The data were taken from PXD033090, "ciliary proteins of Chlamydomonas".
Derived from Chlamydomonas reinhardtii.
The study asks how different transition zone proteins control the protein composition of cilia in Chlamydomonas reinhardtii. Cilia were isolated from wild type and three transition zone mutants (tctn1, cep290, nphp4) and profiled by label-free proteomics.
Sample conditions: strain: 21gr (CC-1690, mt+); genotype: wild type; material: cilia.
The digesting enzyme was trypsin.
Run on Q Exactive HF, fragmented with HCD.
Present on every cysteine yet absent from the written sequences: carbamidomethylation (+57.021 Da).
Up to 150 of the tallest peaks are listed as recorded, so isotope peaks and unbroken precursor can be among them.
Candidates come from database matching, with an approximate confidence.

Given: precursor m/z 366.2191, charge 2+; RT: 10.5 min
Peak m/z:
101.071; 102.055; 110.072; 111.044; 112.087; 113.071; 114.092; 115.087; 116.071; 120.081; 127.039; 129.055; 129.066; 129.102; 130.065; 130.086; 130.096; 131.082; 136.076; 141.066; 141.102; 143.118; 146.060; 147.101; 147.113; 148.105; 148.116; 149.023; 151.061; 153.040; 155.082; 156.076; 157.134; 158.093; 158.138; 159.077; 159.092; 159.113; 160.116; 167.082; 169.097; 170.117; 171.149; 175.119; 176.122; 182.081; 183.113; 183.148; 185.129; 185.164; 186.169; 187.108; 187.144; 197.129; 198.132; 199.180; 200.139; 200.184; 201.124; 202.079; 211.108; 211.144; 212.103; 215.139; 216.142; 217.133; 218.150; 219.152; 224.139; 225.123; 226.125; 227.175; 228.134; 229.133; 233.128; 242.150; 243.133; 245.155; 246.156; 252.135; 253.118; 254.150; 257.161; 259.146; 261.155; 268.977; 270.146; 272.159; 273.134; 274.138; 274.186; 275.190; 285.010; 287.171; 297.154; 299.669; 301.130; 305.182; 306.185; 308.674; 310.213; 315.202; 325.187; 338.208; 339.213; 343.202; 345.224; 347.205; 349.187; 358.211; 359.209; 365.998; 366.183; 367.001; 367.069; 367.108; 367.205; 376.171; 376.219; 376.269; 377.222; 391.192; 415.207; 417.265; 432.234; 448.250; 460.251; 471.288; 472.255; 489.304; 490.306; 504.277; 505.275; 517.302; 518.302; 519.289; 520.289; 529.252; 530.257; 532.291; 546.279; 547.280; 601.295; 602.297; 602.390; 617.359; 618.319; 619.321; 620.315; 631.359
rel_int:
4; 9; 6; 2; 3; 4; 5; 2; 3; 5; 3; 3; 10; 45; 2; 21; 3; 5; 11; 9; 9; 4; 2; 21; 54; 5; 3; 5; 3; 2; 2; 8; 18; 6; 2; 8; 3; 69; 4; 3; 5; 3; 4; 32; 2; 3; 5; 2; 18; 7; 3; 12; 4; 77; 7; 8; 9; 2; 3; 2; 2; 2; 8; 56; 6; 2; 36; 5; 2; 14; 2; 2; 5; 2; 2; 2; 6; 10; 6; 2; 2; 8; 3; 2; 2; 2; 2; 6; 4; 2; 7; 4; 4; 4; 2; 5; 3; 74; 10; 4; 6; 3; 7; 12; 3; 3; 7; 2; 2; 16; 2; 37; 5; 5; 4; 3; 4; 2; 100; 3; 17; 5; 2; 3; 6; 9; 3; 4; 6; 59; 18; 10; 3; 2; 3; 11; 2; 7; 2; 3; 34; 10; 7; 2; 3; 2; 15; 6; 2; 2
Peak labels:
147.113  y1
218.150  y2
305.182  y3
376.219  y4
489.304  y5
245.155  y5 2+
602.390  y6
243.133  b2
129.102  y1-H2O
130.086  y1-NH3
200.139  y2-H2O
201.124  y2-NH3
287.171  y3-H2O
358.211  y4-H2O
471.288  y5-H2O
225.123  b2-H2O
338.208  b3-H2O
102.055  a1
215.139  a2
131.082  internal AS-CO
141.066  internal AS-H2O
157.134  internal LA-CO
159.077  internal AS
185.129  internal LA
199.180  internal LL-CO
227.175  internal LL
254.150  internal LAS-H2O
272.159  internal LAS
148.116  y1 isotope
158.138  internal LA-CO isotope
200.184  internal LL-CO isotope
216.142  a2 isotope
219.152  y2 isotope
226.125  b2-H2O isotope
306.185  y3 isotope
339.213  b3-H2O isotope
377.222  y4 isotope
490.306  y5 isotope
Top hit: ELLASAK
Confidence: 99%
Modifications: none | Chemical formula: C32H58N8O11 | Precursor error: +1.6 ppm | Protein match: Uncharacterized protein (CHLRE_11g482001v5, A0A2K3D8S7) | Order taken from the database: none